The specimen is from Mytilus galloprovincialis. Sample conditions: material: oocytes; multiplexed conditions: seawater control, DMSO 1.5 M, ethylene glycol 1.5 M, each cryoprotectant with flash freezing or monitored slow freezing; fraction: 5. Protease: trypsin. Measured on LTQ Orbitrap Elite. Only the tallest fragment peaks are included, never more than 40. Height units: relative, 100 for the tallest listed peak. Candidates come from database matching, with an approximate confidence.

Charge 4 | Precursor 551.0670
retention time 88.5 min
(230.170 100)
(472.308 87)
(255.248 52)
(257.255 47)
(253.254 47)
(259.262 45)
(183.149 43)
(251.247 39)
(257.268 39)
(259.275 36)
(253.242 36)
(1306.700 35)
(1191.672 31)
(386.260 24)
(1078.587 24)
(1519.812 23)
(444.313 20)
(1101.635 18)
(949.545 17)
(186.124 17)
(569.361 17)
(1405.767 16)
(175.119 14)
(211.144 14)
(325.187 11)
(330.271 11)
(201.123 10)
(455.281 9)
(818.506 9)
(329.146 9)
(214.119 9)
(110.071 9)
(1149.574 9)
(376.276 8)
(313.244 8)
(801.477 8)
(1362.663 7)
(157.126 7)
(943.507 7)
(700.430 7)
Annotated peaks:
  175.119 y(1)
  230.170 tag ion
  325.187 internal-PIN
  329.146 internal-NVD
  444.313 a(2)
  455.281 b(2)-NH3
  472.308 b(2)
  569.361 b(3)
  700.430 y(4)-NH3
  801.477 y(5)-NH3
  818.506 y(5)
  949.545 y(6)
  1078.587 y(7)
  1191.672 y(8)
  1306.700 y(9)
  1405.767 y(10)
  1519.812 y(11)
Peptide: NK[TMT6plex]PINVDIEMTNAK[TMT6plex]R (99%)
Monoisotopic mass: 2200.2404 Da
Backbone bonds with an ion: 10 of 14
Protein match: Vitellinogen open beta-sheet domain-containing protein (MGAL_10B011716, A0A8B6HL13)
Taxon: Mytilus galloprovincialis